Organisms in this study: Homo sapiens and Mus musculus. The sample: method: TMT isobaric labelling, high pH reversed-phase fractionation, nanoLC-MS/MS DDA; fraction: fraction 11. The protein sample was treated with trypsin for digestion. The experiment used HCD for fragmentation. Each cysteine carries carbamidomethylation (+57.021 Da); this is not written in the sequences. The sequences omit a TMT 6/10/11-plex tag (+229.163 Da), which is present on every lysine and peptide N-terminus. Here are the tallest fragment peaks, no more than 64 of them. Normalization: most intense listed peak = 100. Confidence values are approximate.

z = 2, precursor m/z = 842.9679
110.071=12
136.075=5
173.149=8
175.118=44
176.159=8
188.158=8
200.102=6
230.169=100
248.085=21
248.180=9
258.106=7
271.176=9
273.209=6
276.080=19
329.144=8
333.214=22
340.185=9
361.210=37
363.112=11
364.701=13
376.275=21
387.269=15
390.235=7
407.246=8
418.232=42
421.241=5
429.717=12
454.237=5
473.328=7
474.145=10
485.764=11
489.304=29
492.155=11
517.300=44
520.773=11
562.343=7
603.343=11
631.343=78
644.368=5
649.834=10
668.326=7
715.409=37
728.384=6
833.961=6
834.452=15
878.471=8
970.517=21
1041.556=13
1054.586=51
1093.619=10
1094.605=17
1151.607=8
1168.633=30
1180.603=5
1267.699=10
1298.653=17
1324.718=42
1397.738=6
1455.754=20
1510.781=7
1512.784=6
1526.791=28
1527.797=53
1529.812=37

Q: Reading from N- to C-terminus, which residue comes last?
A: It is arginine (R).

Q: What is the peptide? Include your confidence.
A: {"MGVNPLEAQEVIR": "99%"}

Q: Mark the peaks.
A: 175.12 y1 | 387.27 y3 | 644.37 y5 | 715.41 y6 | 1054.59 y9 | 1168.63 y10 | 1267.70 y11 | 1324.72 y12 | 361.21 b1 | 418.23 b2 | 517.30 b3 | 631.34 b4 | 728.38 b5 | 970.52 b7 | 1041.56 b8 | 1298.65 b10 | 1397.74 b11 | 271.18 y2-NH3 | 1151.61 b9-H2O | 333.21 a1 | 390.24 a2 | 489.30 a3 | 603.34 a4 | 833.96 parent-H2O(2+) | 834.45 parent-NH3(2+) | 200.10 internal AQ | 258.11 internal QE | 329.14 internal EAQ | 340.19 internal PLE | 668.33 internal PLEAQE | 230.17 whole tag

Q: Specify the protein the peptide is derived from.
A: Non-structural maintenance of chromosomes element 4 (Nsmce4a, G3XA30, Mus musculus), residues 168 to 180.